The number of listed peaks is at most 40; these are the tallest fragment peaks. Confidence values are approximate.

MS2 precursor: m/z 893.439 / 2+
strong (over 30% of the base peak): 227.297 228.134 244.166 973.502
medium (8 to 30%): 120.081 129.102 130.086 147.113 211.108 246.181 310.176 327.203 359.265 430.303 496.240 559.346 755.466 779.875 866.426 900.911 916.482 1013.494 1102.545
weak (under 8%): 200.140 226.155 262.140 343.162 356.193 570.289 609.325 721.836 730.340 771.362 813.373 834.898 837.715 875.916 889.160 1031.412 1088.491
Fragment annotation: nothing assigned
Possible identities: unassigned
Observed mass: 1784.863 Da

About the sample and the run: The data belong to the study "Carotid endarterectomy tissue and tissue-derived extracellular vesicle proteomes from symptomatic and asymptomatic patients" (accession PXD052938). This one is from Homo sapiens. Peptides were generated by digestion with trypsin. Instrument used: Orbitrap Exploris 480. Fragmentation used: HCD.